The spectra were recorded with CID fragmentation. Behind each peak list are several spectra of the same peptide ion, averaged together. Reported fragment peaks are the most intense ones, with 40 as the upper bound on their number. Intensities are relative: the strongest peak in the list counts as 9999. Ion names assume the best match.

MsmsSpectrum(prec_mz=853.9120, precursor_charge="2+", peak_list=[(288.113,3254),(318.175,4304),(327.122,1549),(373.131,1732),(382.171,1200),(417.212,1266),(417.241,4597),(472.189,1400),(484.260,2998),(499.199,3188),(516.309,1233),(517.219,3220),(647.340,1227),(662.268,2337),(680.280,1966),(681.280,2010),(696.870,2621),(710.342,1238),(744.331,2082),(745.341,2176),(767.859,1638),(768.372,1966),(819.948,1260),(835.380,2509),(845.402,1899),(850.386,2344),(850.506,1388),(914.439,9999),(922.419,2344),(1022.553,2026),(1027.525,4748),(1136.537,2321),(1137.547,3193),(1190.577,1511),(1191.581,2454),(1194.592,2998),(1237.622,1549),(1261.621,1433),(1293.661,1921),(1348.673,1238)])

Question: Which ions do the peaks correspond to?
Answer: y4 484.260, y6 +ME 744.331, y8 +GL 914.439, y9 +L 1027.525, y10 +Y 1190.577, y11 +A 1261.621, y12 +S 1348.673, y13++ +A 710.342, y14++ +D 767.859, b3 +TAD 288.113, b6 +ASA 517.219, b7 +Y 680.280, b9 +LG 850.386, b6-H2O 499.199, b7-H2O 662.268, prec-NH3++ 845.402, y14++ isotope 768.372

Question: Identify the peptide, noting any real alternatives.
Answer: TADASAYLGLMEAHTR (99%)